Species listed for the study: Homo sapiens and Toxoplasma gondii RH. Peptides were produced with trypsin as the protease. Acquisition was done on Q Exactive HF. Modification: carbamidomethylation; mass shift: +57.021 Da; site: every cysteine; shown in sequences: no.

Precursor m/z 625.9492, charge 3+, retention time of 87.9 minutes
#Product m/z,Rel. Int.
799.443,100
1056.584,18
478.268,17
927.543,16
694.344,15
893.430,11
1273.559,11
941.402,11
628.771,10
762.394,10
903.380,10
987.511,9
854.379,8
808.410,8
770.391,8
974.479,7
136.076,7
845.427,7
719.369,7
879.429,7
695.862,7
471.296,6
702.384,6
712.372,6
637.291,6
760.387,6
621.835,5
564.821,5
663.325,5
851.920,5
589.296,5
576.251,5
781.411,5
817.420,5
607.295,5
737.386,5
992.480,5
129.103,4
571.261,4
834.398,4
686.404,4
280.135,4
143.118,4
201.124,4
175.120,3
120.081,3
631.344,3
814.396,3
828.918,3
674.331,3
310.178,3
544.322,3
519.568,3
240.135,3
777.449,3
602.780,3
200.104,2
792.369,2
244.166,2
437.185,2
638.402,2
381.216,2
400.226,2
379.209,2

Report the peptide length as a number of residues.
The peptide is 16 residues long.

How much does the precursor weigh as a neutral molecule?
1874.826 Da. Working: subtract the proton mass 1.00728 from the m/z, then multiply by 3.

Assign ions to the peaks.
* 310.178 = y2
* 381.216 = y3
* 478.268 = y4
* 694.344 = y6
* 854.379 = y7
* 941.402 = y8
* 200.104 = b2
* 719.369 = b6
* 129.103 = y1-H2O
* 589.296 = y5-H2O
* 120.081 = imm(F)
* 136.076 = imm(Y)

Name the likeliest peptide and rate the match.
AQVCFLSESCSEPAYK 0.99

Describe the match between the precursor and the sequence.
The deviation from the calculated m/z of 625.9466 is +4.2 ppm.